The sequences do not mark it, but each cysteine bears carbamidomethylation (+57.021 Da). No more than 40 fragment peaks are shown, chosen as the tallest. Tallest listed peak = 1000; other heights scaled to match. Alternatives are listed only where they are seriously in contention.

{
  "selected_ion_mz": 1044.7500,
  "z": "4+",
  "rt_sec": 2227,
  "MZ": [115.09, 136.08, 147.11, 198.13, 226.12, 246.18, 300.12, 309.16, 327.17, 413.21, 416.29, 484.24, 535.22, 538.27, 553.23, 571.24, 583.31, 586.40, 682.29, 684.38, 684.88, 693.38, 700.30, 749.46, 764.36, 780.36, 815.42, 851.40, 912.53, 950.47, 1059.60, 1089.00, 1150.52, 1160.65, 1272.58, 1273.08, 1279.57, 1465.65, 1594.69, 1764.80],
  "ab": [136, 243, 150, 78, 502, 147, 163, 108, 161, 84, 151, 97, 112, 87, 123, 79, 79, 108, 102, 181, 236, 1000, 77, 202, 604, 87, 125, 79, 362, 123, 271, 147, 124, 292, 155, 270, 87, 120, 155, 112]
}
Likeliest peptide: EMTKNQVSLTCLVKGFYPSDIAVEWESNGQPENNYK
Chance of being right: 0.90
PTMs: only the fixed ones | Monoisotopic mass: 4174.9616 Da | Backbone bonds with an ion: 10 of 35 | Protein match: Immunoglobulin heavy constant gamma 4 (IGHG4, P01861) | Location: 237-272 | Taxon: Homo sapiens
Identified fragments: Y immonium (136.08); y1 (147.11); PSD internal (300.12); PSDI internal (413.21); PSDIA internal (484.24); y4 (538.27); PSDIAV internal (583.31); y6 (764.36); y19^2+ (1089.00); y10 (1150.52); y22^2+ (1272.58); y22^2+ M+1 (1273.08); y11 (1279.57); y12 (1465.65); y13 (1594.69); y15 (1764.80)

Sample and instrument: Organism(s): Homo sapiens. Conditions of this sample: material: blood plasma; clinical group: obesity; extract: undepleted plasma digest. How were the ions fragmented? By HCD.